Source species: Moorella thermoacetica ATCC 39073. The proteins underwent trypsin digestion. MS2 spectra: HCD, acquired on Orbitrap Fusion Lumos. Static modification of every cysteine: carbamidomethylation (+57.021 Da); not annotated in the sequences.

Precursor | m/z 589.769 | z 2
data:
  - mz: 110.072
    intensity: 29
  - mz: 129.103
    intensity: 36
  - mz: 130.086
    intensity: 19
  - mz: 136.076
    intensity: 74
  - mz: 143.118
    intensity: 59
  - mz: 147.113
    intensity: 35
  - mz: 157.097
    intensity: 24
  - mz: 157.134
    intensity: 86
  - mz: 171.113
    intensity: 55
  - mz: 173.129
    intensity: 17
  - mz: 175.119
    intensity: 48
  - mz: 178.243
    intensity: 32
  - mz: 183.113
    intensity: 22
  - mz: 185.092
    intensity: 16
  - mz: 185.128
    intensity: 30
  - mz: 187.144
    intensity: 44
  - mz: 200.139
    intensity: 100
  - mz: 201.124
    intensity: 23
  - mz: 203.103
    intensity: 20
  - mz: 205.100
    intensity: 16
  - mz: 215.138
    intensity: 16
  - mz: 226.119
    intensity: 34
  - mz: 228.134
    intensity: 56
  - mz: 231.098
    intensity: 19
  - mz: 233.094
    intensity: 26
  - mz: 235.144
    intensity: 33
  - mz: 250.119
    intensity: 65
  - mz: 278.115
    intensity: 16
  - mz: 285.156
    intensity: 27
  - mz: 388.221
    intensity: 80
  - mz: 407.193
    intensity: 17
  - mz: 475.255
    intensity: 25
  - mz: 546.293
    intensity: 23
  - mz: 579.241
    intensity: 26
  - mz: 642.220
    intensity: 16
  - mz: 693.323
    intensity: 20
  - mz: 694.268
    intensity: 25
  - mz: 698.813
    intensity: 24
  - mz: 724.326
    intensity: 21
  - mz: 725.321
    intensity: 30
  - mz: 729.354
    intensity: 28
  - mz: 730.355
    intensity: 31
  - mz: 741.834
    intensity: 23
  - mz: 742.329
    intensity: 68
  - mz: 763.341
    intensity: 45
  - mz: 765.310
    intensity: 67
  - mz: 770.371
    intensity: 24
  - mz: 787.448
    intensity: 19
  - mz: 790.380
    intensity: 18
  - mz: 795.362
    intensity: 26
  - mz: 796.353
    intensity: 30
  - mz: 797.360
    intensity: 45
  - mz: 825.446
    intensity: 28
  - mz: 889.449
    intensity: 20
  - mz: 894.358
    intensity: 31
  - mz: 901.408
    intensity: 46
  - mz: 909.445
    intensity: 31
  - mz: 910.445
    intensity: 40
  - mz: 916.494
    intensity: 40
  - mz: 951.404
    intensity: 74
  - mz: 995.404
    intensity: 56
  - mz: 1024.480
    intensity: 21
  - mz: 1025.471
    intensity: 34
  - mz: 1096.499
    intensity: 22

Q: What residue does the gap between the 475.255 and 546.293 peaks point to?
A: Gap 71.038: alanine (A), residue mass 71.037.

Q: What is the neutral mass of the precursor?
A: Computed: 1177.523 Da. Method: (m/z − 1.00728) × 2.

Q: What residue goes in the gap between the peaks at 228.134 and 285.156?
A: The spacing of 57.022 matches glycine (G), whose residue mass is 57.021.

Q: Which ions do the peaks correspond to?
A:
m/z 147.11: y1
m/z 388.22: y4
m/z 475.26: y5
m/z 546.29: y6
m/z 763.34: y8
m/z 951.40: y10
m/z 228.13: b2
m/z 285.16: b3
m/z 129.10: y1-18
m/z 130.09: y1-17
m/z 200.14: a2

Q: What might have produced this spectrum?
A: NLGMGCASPSGK
Conf.: 0.99